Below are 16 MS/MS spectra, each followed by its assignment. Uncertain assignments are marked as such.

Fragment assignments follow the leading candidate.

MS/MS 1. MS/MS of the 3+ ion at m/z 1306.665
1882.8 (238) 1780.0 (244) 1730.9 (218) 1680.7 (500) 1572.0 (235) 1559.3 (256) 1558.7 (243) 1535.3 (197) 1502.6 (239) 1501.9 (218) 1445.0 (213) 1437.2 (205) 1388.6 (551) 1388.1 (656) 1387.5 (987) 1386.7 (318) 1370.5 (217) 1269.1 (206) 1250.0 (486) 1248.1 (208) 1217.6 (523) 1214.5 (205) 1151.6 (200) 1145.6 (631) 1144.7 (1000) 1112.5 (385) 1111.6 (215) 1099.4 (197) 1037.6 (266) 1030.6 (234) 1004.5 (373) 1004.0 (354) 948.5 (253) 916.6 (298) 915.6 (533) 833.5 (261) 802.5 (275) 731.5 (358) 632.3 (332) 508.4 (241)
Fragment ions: y2+ +GK(tmtpro) (508.4) | y5+ +STH (833.5) | y6+ +D (948.5) | y7+ +Y (1111.6) | y9+ +FQ (1386.7) | y11+ +YM (1680.7) | y12+ +V (1780.0) | y14++ +YM (1037.6) | y20++ (1387.5) | y21++ +D (1445.0) | y23++ +IN (1558.7) | b3+ +(tmtpro)-VDI (632.3) | b4+ +V (731.5) | b5+ +A (802.5) | b6+ +I (915.6) | b8+ +ND (1144.7) | b15++ (1004.5) | b11+ or y22++ (1501.9) | b6+ 13C (916.6) | b8+ 13C (1145.6)
Putative peptide: (tmtpro)-VDIVAINDPFIDLNYMVYMFQYDSTHGK(tmtpro) via the M+1 peak
ID confidence: 0.55
Other possibilities: (tmtpro)-VDIVAINDPFIDLN(deam)YMVYMFQYDSTHGK(tmtpro) (0.35); (tmtpro)-VDIVAIN(deam)DPFIDLNYMVYMFQYDSTHGK(tmtpro) (0.05)
Deamidation and a 13C precursor both add about 1 Da.
Protein match: Glyceraldehyde-3-phosphate dehydrogenase (GAPDH, P04406)

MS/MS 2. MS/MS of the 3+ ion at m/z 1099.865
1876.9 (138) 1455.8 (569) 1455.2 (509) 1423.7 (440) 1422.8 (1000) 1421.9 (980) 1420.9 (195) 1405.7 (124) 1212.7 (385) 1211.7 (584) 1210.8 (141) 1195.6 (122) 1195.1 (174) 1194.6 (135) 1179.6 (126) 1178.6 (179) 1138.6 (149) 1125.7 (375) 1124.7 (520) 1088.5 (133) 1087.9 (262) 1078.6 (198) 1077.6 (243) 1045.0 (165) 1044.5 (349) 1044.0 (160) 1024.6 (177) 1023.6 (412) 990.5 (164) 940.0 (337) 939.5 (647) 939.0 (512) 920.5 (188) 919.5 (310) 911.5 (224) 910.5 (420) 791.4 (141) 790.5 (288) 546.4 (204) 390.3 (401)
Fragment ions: y3+ +SQR (390.3) | y5+ +GV (546.4) | y7+ +DE (790.5) | y8+ +E (919.5) | y9+ +A (990.5) | y10+ +S (1077.6) | y11+ +T (1178.6) | y13+ +DE (1422.8) | y17+ (1876.9) | y17++ (939.0) | y19++ +PL (1044.0) | y20++ +S (1087.9) | y22++ +LT (1194.6) | b5+ (910.5) | b6+ +L (1023.6) | b7+ +T (1124.7) | b8+ +S (1211.7) | b10+ +PL (1421.9) | y7+ 13C (791.4) | b5+ 13C (911.5) | y8+ 13C (920.5) | b6+ 13C (1024.6) | y10+ 13C (1078.6) | b7+ 13C (1125.7) | y11+ 13C (1179.6) | b8+ 13C (1212.7) | y13+ 13C (1423.7)
Putative peptide: (tmtpro)-VLDN(deam)YLTSPLPEEVDETSAEDEGVSQR
ID confidence: 0.90
Other possibilities: none in contention
Intensity explained: 72% | Protein match: Chloride intracellular channel protein 1 (CLIC1, O00299)

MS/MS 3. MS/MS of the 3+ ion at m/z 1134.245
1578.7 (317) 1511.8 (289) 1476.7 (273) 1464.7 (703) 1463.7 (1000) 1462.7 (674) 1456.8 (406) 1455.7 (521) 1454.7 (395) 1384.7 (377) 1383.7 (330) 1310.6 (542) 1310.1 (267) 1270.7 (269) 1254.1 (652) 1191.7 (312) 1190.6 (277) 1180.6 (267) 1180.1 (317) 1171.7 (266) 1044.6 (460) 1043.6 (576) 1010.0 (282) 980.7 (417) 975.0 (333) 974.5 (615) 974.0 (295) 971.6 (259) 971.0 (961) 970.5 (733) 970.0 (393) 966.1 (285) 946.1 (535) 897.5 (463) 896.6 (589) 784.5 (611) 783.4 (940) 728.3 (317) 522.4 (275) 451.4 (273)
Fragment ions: y1+ +K(tmtpro) (451.4) | y2+ +A (522.4) | y4+ +C(cam)T (783.4) | y5+ +I (896.6) | y6+ +F (1043.6) | y7+ +F (1190.6) | y10+ +GSQ (1462.7) | y15++ (974.0) | b7+ (980.7) | b11+ (1383.7) | b12+ +A (1454.7) | b13+ +G (1511.8) | b17++ (970.0) | b21++ (1180.1) | b23++ +FI (1310.1) | b9-H2O+ (1180.6) | y4+ 13C (784.5) | y6+ 13C (1044.6)
Putative peptide: (tmtpro)-HTGPGILSMANAGPNTN(deam)GSQFFIC(cam)TAK(tmtpro)
ID confidence: 0.75
Other possibilities: (tmtpro)-HTGPGILSMANAGPN(deam)TNGSQFFIC(cam)TAK(tmtpro) (0.05)
Too few site-determining ions to place the modification firmly.
Protein match: Peptidyl-prolyl cis-trans isomerase A (PPIA, P62937)

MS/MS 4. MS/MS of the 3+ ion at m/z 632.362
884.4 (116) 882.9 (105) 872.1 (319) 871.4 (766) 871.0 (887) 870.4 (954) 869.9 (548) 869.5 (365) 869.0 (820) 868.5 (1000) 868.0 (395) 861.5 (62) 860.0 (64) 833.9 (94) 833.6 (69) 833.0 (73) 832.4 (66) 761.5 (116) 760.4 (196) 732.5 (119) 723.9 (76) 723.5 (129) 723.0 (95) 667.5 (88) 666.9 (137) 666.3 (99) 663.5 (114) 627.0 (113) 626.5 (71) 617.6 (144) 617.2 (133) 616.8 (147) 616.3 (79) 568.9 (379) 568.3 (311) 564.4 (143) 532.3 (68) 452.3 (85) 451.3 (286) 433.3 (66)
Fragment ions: no ion series assigned
Putative peptide: no reliable match

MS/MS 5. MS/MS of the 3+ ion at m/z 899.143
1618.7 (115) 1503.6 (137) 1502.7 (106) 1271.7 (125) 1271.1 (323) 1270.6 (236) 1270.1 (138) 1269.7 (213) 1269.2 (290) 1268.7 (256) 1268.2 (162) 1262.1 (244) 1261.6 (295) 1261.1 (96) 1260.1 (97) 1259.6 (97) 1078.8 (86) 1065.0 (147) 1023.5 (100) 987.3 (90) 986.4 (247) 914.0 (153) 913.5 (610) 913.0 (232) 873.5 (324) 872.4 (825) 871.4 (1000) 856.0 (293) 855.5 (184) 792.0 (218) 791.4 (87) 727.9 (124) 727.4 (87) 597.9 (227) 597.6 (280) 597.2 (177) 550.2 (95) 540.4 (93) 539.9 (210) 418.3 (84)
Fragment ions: y4+ (550.2) | y7+ +GYT (871.4) | y8+ +N(deam) (986.4) | y12+ (1502.7) | b1+ +(tmtpro)-L (418.3) | b4+ +IK(tmtpro)D (1078.8) | b4++ (539.9) | b5++ +D (597.6) | b7++ +FL (727.9) | b8++ +Q (791.4) | b9++ +Q (855.5) | b10++ +N(deam) (913.5) | b12++ +GY (1023.5) | b16++ (1261.6) | y8+ 13C (987.3)
Putative peptide: (tmtpro)-LIK(tmtpro)DDFLQQN(deam)GYTPYDR
ID confidence: 0.99
Other possibilities: none in contention
Intensity explained: 40% | Protein match: V-type proton ATPase catalytic subunit A (ATP6V1A, P38606)

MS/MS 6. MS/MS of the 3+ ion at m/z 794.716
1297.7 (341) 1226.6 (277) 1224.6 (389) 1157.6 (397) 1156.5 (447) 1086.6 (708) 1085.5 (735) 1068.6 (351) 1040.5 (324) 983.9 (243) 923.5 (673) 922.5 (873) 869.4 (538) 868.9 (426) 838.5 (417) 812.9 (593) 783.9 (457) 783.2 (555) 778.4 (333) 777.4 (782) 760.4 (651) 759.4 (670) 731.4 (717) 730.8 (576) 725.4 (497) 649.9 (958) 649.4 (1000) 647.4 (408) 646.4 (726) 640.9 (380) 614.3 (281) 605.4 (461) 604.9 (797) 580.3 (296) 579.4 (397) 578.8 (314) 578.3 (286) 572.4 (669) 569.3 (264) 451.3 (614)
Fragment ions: y5+ (646.4) | y6+ +L (759.4) | y7+ +Y (922.5) | y8+ +Y (1085.5) | y9+ +A (1156.5) | y9++ (578.8) | b3+ +(tmtpro)-EYQ (725.4) | b4+ +L (838.5) | b6+ +N(deam)D (1068.6) | b7++ +S (578.3) | b8+ +A (1226.6) | b9+ +A (1297.7) | b9++ (649.4) | b10++ +Y (730.8) | b12++ +YL (868.9) | b14++ +ND (983.9) | b15++ +L (1040.5) | a2+ (569.3) | y5+ 13C (647.4) | y9+ 13C (1157.6)
Putative peptide: (tmtpro)-EYQLN(deam)DSAAYYLNDLER
ID confidence: 0.95
Other possibilities: none in contention
Intensity explained: 46% | Protein match: Guanine nucleotide-binding protein G(i) subunit alpha-2 (GNAI2, P04899)

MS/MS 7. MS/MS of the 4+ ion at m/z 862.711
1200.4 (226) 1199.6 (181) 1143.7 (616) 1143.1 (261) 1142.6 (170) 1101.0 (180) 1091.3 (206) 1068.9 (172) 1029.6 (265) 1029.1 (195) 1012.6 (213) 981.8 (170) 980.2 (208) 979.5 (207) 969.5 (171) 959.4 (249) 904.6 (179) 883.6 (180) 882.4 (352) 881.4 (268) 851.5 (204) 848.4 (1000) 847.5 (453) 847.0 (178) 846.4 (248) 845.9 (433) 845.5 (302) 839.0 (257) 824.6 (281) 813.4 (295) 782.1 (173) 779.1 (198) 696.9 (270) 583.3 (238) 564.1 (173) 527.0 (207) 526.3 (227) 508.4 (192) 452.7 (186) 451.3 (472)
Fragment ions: y4+ (508.4) | y7+ +PLY (881.4) | y10++ +QN(deam)K(tmtpro) (779.1) | y13++ +QC(cam)I (979.5) | y14++ +V (1029.1) | y16++ +NL (1143.1) | y17++ +L (1199.6) | b6+ (904.6)
Putative peptide: (tmtpro)-GDLENAFLNLVQC(cam)IQN(deam)K(tmtpro)PLYFADR
ID confidence: 0.35
Other possibilities: (tmtpro)-GDLENAFLNLVQC(cam)IQ(deam)NK(tmtpro)PLYFADR (0.10); (tmtpro)-GDLENAFLN(deam)LVQC(cam)IQNK(tmtpro)PLYFADR (0.05)
Too few site-determining ions to place the modification firmly.

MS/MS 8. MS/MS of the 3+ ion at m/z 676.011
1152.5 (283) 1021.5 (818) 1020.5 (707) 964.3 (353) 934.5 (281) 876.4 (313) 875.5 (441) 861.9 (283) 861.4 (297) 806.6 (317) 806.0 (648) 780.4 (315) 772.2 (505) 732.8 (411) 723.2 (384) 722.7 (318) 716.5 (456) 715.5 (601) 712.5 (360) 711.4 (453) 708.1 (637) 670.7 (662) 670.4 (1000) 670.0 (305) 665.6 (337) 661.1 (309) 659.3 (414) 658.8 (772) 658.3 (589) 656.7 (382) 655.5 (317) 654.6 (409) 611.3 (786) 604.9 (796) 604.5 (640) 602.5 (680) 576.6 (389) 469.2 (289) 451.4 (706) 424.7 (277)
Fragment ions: y3+ +YMR (469.2) | y5+ +EL (711.4) | y6++ +H (424.7) | y8+ +GN(deam) (1020.5) | y9++ +M (576.6) | y10++ +C(cam) (656.7) | b3+ +(tmtpro)-ILA (602.5) | b4+ +L (715.5) | b5+ +C(cam) (875.5) | b9++ (658.8) | b12++ +ELY (861.4) | precursor-H2O+++ (670.0) | b5+ 13C (876.4)
Putative peptide: (tmtpro)-ILALC(cam)MGN(deam)HELYMR
ID confidence: 0.95
Other possibilities: none in contention
Intensity explained: 31%

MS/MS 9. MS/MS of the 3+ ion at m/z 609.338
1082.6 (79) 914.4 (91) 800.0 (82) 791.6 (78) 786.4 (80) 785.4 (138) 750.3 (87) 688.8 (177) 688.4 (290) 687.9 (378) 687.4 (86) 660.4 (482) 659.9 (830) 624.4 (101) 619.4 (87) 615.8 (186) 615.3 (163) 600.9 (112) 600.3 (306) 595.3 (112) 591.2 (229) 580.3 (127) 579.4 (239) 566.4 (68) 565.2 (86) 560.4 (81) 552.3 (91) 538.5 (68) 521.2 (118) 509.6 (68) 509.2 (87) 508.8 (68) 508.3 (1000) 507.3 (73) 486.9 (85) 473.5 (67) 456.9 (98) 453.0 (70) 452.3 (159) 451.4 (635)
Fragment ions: y1+ +K(tmtpro) (451.4) | y2+ +G (508.3) | y3+ +A (579.4) | y6++ +VSF (456.9) | y11++ (750.3) | y12++ +V (800.0) | b7+ (785.4) | b8+ +E (914.4) | b9++ +V (507.3) | b11++ +SF (624.4) | b12++ +A (659.9) | b13++ +G (688.4) | b10-H2O+ (1082.6) | b11-H2O++ (615.3) | y7++ or b5-H2O+ (521.2) | y1+ 13C (452.3) | b7+ 13C (786.4)
Putative peptide: NLVDPFVEVSFAGK(tmtpro)
ID confidence: 0.99
Other possibilities: none in contention
Intensity explained: 57%

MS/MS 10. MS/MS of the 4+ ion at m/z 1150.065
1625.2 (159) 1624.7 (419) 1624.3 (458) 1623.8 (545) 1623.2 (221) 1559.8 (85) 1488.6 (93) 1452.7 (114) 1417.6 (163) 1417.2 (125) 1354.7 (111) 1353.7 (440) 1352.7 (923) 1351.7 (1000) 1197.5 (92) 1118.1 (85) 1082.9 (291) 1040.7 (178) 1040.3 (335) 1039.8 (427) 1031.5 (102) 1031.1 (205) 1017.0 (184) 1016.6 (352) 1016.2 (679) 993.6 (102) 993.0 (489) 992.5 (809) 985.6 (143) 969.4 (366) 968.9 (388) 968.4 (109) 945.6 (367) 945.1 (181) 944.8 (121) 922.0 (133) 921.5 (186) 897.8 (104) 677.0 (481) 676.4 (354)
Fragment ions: y9+ (985.6) | y11+ +PD (1197.5) | y13+ +PG (1351.7) | y13++ (676.4) | y22++ (1082.9) | b19++ (1417.2) | b20++ +A (1452.7) | b24++ (1623.8) | y9-NH3+ (968.4) | y20-H2O++ (945.1) | y13+ 13C (1352.7)
Putative peptide: (tmtpro)-VDIDEFDENK(tmtpro)FVDEQEEAAAAAAEPGPDPSEVDGLLR via the M+1 peak
ID confidence: 0.35
Other possibilities: (tmtpro)-VDIDEFDEN(deam)K(tmtpro)FVDEQEEAAAAAAEPGPDPSEVDGLLR (0.25)
Deamidation and a 13C precursor both add about 1 Da.

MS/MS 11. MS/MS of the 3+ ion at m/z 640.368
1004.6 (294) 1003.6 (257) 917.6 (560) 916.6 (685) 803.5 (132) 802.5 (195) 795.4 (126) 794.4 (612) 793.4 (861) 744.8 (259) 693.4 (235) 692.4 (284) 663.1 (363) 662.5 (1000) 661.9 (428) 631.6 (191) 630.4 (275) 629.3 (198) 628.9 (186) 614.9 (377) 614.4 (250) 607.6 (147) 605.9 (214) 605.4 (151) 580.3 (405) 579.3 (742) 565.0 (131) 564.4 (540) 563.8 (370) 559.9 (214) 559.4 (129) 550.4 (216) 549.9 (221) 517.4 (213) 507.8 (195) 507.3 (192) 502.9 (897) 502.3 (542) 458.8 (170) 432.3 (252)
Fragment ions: y3+ +QER (432.3) | y4+ +F (579.3) | y5+ +I (692.4) | y6+ +T (793.4) | y8+ +PI (1003.6) | y8++ (502.3) | y9++ +N (559.4) | b2+ +(tmtpro)-LV (517.4) | b3+ +I (630.4) | b5+ +N(deam)G (802.5) | b6+ +N (916.6) | b7++ +P (507.3) | b8++ +I (563.8) | b9++ +T (614.4) | b11++ +IF (744.8) | y9-H2O++ (550.4) | b9-H2O++ (605.4) | b10-H2O++ (661.9)
Putative peptide: (tmtpro)-LVIN(deam)GNPITIFQER
ID confidence: 0.85
Other possibilities: (tmtpro)-LVINGN(deam)PITIFQER (0.05)
Too few site-determining ions to place the modification firmly.
Intensity explained: 46% | Protein match: Glyceraldehyde-3-phosphate dehydrogenase (GAPDH, P04406)

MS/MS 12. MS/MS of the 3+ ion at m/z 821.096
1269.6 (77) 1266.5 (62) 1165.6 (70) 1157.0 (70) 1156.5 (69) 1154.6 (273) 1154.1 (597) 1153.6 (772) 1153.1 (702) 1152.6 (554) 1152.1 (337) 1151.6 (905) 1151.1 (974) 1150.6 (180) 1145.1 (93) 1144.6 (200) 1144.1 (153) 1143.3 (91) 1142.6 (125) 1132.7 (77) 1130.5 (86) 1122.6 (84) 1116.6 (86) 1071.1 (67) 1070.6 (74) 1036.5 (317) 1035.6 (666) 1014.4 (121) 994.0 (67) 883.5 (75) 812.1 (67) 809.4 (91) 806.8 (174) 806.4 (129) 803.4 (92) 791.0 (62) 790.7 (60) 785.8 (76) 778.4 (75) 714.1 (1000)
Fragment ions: y7+ (778.4) | y10+ +GSL (1035.6) | y19++ (994.0) | b5+ (803.4) | b11++ (714.1) | b18++ (1014.4) | b19++ +L (1070.6) | b20++ +F (1144.6) | y13-NH3+ (1269.6) | y10+ 13C (1036.5)
Putative peptide: (tmtpro)-GITNLC(cam)VIGGDGSLTGANLFR and a sodium ion in place of a proton (+21.982 Da), position not fixed by the fragments
ID confidence: 0.35
Other possibilities: (tmtpro)-GITNLC(cam)VIGGDGSLTGANIFR and a sodium ion in place of a proton (+21.982 Da), position not fixed by the fragments (0.05)
The I/L forms fit the peaks equally well.

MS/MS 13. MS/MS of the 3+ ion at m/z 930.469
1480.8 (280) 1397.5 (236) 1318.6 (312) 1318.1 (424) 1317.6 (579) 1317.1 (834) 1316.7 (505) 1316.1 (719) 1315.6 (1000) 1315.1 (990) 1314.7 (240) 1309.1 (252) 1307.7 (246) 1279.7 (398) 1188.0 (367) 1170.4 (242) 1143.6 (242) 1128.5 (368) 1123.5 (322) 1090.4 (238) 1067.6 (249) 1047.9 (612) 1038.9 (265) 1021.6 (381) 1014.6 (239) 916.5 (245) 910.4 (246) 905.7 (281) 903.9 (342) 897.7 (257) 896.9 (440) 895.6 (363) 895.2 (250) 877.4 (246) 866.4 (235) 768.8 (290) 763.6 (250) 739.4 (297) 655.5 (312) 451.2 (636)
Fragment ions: no ion series assigned
Putative peptide: not identified

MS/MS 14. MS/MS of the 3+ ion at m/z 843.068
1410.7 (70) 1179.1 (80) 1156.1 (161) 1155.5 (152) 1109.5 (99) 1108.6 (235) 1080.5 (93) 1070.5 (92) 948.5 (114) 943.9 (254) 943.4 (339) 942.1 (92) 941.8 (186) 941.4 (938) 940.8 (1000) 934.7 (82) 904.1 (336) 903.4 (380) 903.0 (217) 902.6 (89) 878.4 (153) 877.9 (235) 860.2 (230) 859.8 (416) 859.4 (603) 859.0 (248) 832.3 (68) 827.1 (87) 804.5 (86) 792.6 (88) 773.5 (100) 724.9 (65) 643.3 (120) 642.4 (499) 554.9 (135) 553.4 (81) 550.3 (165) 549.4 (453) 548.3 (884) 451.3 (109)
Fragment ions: y6+ (642.4) | y7+ +M (773.5) | y9+ +C(cam)F (1080.5) | b6+ (948.5) | b7+ +C(cam) (1108.6) | b7++ (554.9) | b11++ (804.5) | b12++ +F (877.9) | b13++ +M (943.4) | b17++ (1155.5) | y8-H2O+ (902.6) | y8-NH3+ (903.4) | b13-H2O++ (934.7) | y6+ 13C (643.3) | b7+ 13C (1109.5)
Putative peptide: (tmtpro)-TNTNVNC(cam)PIEC(cam)FMPLDVQA
ID confidence: 0.90
Other possibilities: none in contention
Intensity explained: 28% | Protein match: Fibronectin (FN1, P02751)

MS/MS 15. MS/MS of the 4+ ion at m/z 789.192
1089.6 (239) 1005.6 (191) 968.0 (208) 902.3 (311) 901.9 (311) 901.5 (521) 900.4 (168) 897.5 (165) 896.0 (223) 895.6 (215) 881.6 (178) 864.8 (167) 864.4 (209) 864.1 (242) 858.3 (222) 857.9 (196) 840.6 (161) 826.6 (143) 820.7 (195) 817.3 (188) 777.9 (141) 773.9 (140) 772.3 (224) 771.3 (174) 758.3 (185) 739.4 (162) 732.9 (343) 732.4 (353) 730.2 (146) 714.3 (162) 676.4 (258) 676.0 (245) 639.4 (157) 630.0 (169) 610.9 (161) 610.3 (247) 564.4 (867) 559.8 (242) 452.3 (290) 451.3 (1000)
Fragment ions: y1+ +K(tmtpro) (451.3) | y2+ +L (564.4) | y7+ (1089.6) | y14++ (881.6) | b7+ (1005.6) | b5-NH3+ (758.3) | y1+ 13C (452.3)
Putative peptide: (tmtpro)-VATAQDDITGDGTTSNVLIIGELLK(tmtpro) via the M+1 peak
ID confidence: 0.50
Other possibilities: none in contention

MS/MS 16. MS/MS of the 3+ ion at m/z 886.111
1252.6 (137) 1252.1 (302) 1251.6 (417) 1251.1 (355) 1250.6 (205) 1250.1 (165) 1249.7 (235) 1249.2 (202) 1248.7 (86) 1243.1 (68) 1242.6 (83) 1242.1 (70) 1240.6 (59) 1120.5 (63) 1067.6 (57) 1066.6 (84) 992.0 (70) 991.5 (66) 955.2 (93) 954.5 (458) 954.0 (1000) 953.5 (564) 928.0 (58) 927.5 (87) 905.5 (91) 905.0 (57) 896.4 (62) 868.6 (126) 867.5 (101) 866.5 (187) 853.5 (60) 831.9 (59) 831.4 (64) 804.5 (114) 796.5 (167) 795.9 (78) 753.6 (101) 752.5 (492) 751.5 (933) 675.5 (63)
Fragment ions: y6+ (751.5) | y7+ +N(deam) (866.5) | y9+ +AE (1066.6) | y16++ (991.5) | b3+ +(tmtpro)-LQE (675.5) | b4+ +E (804.5) | b11++ (831.4) | b13++ +EN(deam) (953.5) | y6+ 13C (752.5) | y7+ 13C (867.5) | y9+ 13C (1067.6)
Putative peptide: (tmtpro)-LQEEMLQREEAEN(deam)TLQSFR
ID confidence: 0.50
Other possibilities: none in contention

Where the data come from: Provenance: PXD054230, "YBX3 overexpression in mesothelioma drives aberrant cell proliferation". The sample derives from Homo sapiens. Conditions of this sample: material: cultured cells; mixed conditions: mesothelioma patient-derived cell lines 7T, 8T, 13T and healthy primary control cells. Digested with trypsin. Spectra were recorded on Orbitrap Fusion Lumos using CID fragmentation. Fragment m/z values are accurate only to about 0.5.